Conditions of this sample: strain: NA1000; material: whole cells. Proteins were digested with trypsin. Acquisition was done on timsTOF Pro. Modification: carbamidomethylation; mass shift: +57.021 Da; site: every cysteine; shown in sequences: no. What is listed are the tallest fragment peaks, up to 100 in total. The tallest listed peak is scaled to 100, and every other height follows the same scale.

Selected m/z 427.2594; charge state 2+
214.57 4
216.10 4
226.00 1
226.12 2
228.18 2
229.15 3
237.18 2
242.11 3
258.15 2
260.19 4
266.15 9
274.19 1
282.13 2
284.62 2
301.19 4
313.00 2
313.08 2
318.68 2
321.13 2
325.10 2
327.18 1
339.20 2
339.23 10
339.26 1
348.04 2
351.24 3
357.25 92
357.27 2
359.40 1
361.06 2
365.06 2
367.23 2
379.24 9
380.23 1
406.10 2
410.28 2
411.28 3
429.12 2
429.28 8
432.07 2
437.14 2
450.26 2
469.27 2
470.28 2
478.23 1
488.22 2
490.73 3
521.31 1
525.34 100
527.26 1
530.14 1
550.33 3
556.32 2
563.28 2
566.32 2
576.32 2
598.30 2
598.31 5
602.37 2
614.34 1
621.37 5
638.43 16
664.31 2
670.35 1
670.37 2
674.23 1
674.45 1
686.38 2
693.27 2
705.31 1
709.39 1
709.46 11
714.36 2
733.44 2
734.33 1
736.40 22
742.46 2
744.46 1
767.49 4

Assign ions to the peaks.
260.19 = y2, 357.25 = y3, 525.34 = y5, 638.43 = y6, 709.46 = y7, 216.10 = b3, 410.28 = y4-H2O, 576.32 = b7-H2O, 266.15 = internal-PAP

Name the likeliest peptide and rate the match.
SGALPAPLK
Certainty: 99%

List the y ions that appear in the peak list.
y2, y3, y5, y6 and y7.

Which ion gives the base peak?
The signal at m/z 525.34 corresponds to y5, namely the last 5 residues (PAPLK), charge 1+.